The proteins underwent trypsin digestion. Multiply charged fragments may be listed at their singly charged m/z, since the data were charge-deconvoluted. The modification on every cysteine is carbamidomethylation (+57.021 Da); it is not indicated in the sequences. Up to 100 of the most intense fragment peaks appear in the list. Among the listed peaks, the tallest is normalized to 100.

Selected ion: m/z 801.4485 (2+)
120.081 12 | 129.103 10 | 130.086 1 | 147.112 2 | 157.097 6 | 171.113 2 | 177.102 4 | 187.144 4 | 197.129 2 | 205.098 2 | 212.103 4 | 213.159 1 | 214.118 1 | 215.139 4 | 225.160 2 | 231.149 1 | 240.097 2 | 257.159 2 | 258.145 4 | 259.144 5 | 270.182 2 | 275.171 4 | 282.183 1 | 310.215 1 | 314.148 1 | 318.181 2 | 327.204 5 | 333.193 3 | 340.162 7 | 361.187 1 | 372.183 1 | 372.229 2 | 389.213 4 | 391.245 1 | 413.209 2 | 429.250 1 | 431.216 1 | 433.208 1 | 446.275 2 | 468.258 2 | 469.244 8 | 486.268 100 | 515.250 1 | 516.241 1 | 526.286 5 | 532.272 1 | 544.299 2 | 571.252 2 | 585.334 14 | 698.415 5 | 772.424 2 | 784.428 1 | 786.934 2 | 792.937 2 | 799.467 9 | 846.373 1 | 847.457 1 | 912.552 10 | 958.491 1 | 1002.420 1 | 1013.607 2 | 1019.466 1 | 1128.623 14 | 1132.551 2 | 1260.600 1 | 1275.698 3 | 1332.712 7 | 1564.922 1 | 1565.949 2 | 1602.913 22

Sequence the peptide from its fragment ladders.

With a charge of 2+, the precursor at m/z 801.4485 amounts to 1600.882 Da as a neutral molecule.

Take water plus a proton (19.018) as the start and read the y series from the C-terminus:
y1 147.112: +128.094 = K
y2 275.171: +128.059 = Q
y3 389.213: +114.042 = N
y4 486.268: +97.055 = P
y5 585.334: +99.066 = V
y6 698.415: +113.081 = L/I
y7 799.467: +101.052 = T
y8 912.552: +113.085 = L/I
y9 1013.607: +101.055 = T
y10 1128.623: +115.016 = perhaps D
y11 1275.698: +147.075 = F
y12 1332.712: +57.014 = G
The last y ion falls 269.18 short of MH+, which corresponds to possibly L/I + R

b series, N-terminal end first, starting from the mass of a proton (1.007):
b(n) 157.097: +156.090 = possibly R, or G + V
b(n) 270.182: +113.085 = L/I
b(n) 327.204: +57.022 = G

Putting the steps together: [156.090 Da]LGF[115.016 Da]TLTLVPNQK. This is not a full sequence. I and L are not distinguished.

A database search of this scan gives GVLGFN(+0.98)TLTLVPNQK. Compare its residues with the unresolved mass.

Gap 156.090 -> GV (156.090)
Gap 115.016 -> N(+0.98) (115.027)
Its calculated mass is 1600.882 Da, and the precursor gives 1600.882.

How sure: near certain
Fragment ions:
- 147.112: y1 +K
- 275.171: y2 +Q
- 389.213: y3 +N
- 486.268: y4 +P
- 585.334: y5 +V
- 698.415: y6 +L
- 799.467: y7 +T
- 912.552: y8 +L
- 1013.607: y9 +T
- 1128.623: y10 +N(+0.98)
- 1275.698: y11 +F
- 1332.712: y12 +G
- 157.097: b2 +GV
- 270.182: b3 +L
- 327.204: b4 +G
- 130.086: y1-NH3
- 257.159: y2-H2O
- 258.145: y2-NH3
- 372.183: y3-NH3
- 468.258: y4-H2O
- 469.244: y4-NH3
- 129.103: a2
- 792.937: precursor-NH3++
- 171.113: int LG
- 177.102: int GF-CO
- 187.144: int TL-CO
- 197.129: int VP
- 205.098: int GF
- 212.103: int PN
- 213.159: int VL
- 215.139: int TL
- 310.215: int LVP
- 318.181: int LGF
- 340.162: int PNQ
- 431.216: int N(+0.98)TLT
- 433.208: int LGFN(+0.98)
- 120.081: F immonium